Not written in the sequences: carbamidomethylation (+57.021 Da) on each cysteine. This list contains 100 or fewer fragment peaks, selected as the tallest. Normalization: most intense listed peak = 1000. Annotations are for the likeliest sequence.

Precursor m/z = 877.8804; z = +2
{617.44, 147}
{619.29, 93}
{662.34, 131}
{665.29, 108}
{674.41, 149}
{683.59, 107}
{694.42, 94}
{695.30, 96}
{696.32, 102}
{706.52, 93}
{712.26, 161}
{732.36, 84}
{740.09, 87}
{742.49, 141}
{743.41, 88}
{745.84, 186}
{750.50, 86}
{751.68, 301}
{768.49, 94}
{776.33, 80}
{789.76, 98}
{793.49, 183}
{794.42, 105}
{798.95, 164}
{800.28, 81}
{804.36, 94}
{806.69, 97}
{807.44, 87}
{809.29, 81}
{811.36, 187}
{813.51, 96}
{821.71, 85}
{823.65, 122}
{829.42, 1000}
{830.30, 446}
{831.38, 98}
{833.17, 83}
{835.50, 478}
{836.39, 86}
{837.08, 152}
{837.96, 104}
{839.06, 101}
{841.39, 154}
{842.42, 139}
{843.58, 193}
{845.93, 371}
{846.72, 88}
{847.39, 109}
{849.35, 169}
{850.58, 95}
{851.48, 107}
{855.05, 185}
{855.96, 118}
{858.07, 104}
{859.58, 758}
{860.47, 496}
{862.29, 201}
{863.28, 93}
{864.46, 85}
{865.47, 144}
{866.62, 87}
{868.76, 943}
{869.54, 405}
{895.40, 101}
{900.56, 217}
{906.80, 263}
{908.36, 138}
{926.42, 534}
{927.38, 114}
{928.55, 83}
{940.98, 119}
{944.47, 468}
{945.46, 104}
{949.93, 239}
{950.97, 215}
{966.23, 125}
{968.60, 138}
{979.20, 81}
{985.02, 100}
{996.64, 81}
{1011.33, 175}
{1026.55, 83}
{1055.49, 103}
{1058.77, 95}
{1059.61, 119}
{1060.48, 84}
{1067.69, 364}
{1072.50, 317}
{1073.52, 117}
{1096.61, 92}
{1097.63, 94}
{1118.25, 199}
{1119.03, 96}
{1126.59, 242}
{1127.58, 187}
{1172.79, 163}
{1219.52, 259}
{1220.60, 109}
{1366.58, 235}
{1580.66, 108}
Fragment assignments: 617.44 -> y5 | 732.36 -> y6 | 829.42 -> y7 | 944.47 -> y8 | 1072.50 -> y9 | 1219.52 -> y10 | 1366.58 -> y11 | 811.36 -> b7 | 926.42 -> b8 | 1580.66 -> b14 | 1055.49 -> y9-NH3 | 665.29 -> b6-H2O | 908.36 -> b8-H2O | 868.76 -> prec-H2O++ | 830.30 -> y7 13C | 945.46 -> y8 13C | 1073.52 -> y9 13C | 1220.60 -> y10 13C
ID: TGTEFM(ox)QDPDEEALR
Posterior probability: 99%
Other possibilities: none close
PTMs: oxidation on M6
Calculated monoisotopic mass: 1753.7465 Da
Matched intensity: 30%
Protein's organism: Homo sapiens
Observed mass: 1753.746 Da
Specificity: one end was not made by the enzyme
Order not shown by the fragments: T1-E4, E11-L14

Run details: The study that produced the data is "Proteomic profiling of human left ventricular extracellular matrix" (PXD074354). Sample: Homo sapiens. Decellularized human left ventricular extracellular matrix, used as a scaffold for recellularized engineered heart tissues in cardiotoxicity testing, was profiled by proteomics to characterize its composition. Pooled matrix samples were extracted into guanidine-soluble and guanidine-insoluble fractions and analysed by LC-MS/MS. Recorded for this sample: material: decellularized left ventricular extracellular matrix (pooled). Digestion was done with trypsin. Which instrument and fragmentation? LTQ Orbitrap and CID. Fragment tolerance: 0.5 m/z.